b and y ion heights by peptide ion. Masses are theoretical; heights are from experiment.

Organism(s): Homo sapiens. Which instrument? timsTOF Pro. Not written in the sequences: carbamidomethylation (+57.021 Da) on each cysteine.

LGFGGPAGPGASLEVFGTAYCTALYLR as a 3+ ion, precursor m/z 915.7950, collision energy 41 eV
432.224	87 = b5
600.314	42 = b7
635.388	68 = y5
736.435	50 = y6
882.447	64 = b11
896.466	100 = y7
969.479	48 = b12
1059.529	53 = y8
1130.566	32 = y9
1211.605	46 = b14
1231.614	85 = y10

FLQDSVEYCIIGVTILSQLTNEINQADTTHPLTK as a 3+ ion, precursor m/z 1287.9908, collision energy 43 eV
819.388	37 = b7
982.452	82 = b8
1142.482	90 = b9
1255.566	100 = b10
1304.203	93 = y24²⁺

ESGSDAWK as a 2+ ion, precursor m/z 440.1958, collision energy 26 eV
333.192	49 = y2
404.229	71 = y3
519.256	50 = y4
606.288	64 = y5
663.310	100 = y6
750.342	28 = y7

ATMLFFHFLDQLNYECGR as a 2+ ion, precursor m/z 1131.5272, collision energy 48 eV
417.217	62 = b4
564.285	83 = b5
995.481	84 = b8
1154.490	42 = y9
1223.592	100 = b10
1414.642	23 = y11
1551.701	8 = y12

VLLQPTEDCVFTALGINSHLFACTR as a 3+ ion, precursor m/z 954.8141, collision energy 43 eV
326.244	30 = b3
436.197	42 = y3
454.302	61 = b4
638.317	97 = y11²⁺
654.303	72 = y5
730.377	38 = y13²⁺
767.387	41 = y6
780.901	100 = y14²⁺
854.435	57 = y15²⁺
904.446	57 = y7
983.985	37 = y17²⁺
991.478	88 = y8
1041.498	47 = y18²⁺
1105.521	37 = y9
1155.571	69 = b10
1156.544	65 = y20²⁺
1205.070	55 = y21²⁺
1269.099	41 = y22²⁺
1459.747	48 = y13

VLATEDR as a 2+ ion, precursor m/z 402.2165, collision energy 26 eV
290.146	46 = y2
419.188	42 = y3
520.236	49 = y4
591.273	100 = y5
704.357	47 = y6

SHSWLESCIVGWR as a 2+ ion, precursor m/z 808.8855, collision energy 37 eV
312.130	97 = b3
361.198	79 = y2
418.220	63 = y3
498.210	68 = b4
630.372	56 = y5
740.336	71 = b6
790.403	100 = y6
1006.477	52 = y8
1305.641	13 = y10
1392.673	57 = y11

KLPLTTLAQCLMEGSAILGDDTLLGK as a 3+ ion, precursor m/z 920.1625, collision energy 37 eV
452.323	71 = b4
558.319	79 = y11²⁺
646.377	17 = y6
750.402	55 = b13²⁺
760.387	97 = y15²⁺
761.404	67 = y7
767.503	66 = b7
778.912	100 = b14²⁺
818.425	93 = y8
838.540	90 = b8
857.947	20 = b16²⁺
896.945	72 = y17²⁺
914.489	79 = b17²⁺
931.509	33 = y9
966.598	87 = b9
971.031	64 = b18²⁺
1044.594	58 = y10
1114.569	75 = b21²⁺
1115.631	86 = y11
1239.713	44 = b11
1259.684	55 = y13
1370.753	52 = b12

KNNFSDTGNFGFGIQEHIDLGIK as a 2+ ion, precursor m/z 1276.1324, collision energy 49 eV
430.302	84 = y4
591.289	94 = b5
658.413	98 = y6
795.472	66 = y7
864.385	100 = b8
1369.747	39 = y12

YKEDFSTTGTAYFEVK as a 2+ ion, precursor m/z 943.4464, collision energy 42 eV
375.224	11 = y3
421.208	77 = b3
522.292	94 = y4
536.235	100 = b4
685.356	66 = y5
972.431	66 = b8